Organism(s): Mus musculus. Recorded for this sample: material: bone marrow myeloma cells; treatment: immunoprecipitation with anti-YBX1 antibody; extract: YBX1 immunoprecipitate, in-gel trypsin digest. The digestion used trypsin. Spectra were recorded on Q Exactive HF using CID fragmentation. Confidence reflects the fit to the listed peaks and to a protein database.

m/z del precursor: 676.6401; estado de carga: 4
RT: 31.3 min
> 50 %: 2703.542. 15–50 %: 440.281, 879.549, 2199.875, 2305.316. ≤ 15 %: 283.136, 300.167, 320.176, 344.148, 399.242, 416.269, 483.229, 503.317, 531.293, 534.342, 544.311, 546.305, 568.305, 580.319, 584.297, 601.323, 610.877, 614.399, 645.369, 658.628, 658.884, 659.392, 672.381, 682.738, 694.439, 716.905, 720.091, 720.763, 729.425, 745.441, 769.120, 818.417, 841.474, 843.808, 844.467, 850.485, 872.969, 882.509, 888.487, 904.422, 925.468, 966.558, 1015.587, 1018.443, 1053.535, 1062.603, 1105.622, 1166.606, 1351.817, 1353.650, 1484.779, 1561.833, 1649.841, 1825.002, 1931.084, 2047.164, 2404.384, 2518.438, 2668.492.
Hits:
1. (cam)-KNVFIIGATNRPDIIDPAILRPGR 30%
2. K(cam)NVFIIGATNRPDIIDPAILRPGR 10%
The fragments leave the site open.
Identified fragments under the best match: 2703.542 [precursor]; 879.549 [y8]; 440.281 [y8++]; 2305.316 [y21]; 2404.384 [y22]; 1825.002 [b16]; 2518.438 [y23]; 720.091 [y20+++]; 769.120 [y21+++]; 610.877 [y11++]; 659.392 [b5]; 882.509 [b8-H2O]; 399.242 [b3]; 694.439 [y6-NH3]; 966.558 [y18++]; 843.808 [b23+++]; 283.136 [b2-NH3]; 672.381 [precursor-NH3++++]; 300.167 [b2]; 716.905 [y13++]; 483.229 [int. NRPD]; 546.305 [b4]